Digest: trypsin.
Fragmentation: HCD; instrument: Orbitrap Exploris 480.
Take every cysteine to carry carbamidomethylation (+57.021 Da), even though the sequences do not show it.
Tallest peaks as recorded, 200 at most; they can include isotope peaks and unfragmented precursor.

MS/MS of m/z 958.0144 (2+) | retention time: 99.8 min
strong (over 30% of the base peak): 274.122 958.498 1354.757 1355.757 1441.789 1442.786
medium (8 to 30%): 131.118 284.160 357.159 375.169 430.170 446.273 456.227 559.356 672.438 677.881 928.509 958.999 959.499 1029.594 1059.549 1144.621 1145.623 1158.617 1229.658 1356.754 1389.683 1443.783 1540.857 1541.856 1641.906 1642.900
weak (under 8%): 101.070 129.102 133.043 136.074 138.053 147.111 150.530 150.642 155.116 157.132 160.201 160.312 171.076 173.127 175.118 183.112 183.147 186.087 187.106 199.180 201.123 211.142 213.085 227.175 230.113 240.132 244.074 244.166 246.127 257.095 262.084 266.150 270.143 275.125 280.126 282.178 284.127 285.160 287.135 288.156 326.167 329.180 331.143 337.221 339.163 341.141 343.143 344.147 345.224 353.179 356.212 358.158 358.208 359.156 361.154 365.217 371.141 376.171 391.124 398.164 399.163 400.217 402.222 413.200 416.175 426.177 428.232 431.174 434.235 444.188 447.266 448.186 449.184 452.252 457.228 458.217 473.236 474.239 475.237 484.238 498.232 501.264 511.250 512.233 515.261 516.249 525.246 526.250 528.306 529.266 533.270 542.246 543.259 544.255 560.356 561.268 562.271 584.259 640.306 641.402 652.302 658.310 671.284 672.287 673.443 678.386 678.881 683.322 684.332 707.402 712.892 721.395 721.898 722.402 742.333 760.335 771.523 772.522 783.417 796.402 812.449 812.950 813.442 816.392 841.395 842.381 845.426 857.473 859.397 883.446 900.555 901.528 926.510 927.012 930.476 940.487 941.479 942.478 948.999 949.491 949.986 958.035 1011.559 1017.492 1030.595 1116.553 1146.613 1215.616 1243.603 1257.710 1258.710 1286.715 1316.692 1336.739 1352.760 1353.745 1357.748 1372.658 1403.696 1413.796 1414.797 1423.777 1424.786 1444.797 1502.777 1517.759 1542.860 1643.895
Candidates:
- ICTVSPIDEEVILTGIR | 0.99
Mods: only the fixed ones
Explained intensity: 65%
Neutral mass: 1914.014 Da
Assigned peaks: 1354.757 -> y12 | 1355.757 -> y12 M+1 | 1441.789 -> y13 | 1442.786 -> y13 M+1 | 274.122 -> b2 | 375.169 -> b3 | 1356.754 -> y12 M+2 | 357.159 -> b3-18 | 1641.906 -> y15 | 1642.900 -> y15 M+1 | 1144.621 -> y10 | 1443.783 -> y13 M+2 | 284.160 -> internal VSP | 456.227 -> b4-18 | 1540.857 -> y14 | 1541.856 -> y14 M+1 | 559.356 -> y5 | 677.881 -> y12^2 | 1145.623 -> y10 M+1 | 1029.594 -> y9 | 446.273 -> y4 | 672.438 -> y6 | 678.386 -> y12^2 M+1 | 1643.895 -> y15 M+2 | 343.143 -> internal CTV-18 | 543.259 -> b5-18 | 345.224 -> y3 | 361.154 -> internal CTV | 812.449 -> y15-18^2 | 900.555 -> y8 | 288.156 -> internal TVS | 448.186 -> internal CTVS | 1257.710 -> y11 | 246.127 -> a2 | 721.395 -> y13^2 | 561.268 -> b5 | 1542.860 -> y14 M+2 | 474.239 -> b4 | 1030.595 -> y9 M+1 | 812.950 -> y15-18^2 M+1 | 201.123 -> internal TV | 275.125 -> b2 M+1 | 1258.710 -> y11 M+1 | 133.043 -> immonium C(cam) | 376.171 -> b3 M+1 | 244.074 -> internal CT-18 | 721.898 -> y13^2 M+1 | 457.228 -> b4-18 M+1 | 175.118 -> y1 | 262.084 -> internal CT | 183.112 -> internal TV-18 | 358.158 -> internal IDE | 673.443 -> y6 M+1 | 1444.797 -> y13 M+3 | 266.150 -> internal VSP-18 | 949.491 -> p-17^2 | 285.160 -> internal VSP M+1 | 1357.748 -> y12 M+3 | 270.143 -> internal TVS-18 | 173.127 -> internal TV-28 | 413.200 -> internal SPID | 560.356 -> y5 M+1 | 683.322 -> internal PIDEEV | 949.986 -> p-17^2 M+1 | 1423.777 -> y13-18 | 722.402 -> y13^2 M+2 | 584.259 -> internal PIDEE | 211.142 -> internal PI | 562.271 -> b5 M+1 | 227.175 -> internal IL | 1424.786 -> y13-18 M+1 | 187.106 -> internal VS | 640.306 -> b6-18 | 199.180 -> internal IL-28 | 712.892 -> y13-17^2 | 1336.739 -> y12-18 | 344.147 -> internal CTV-18 M+1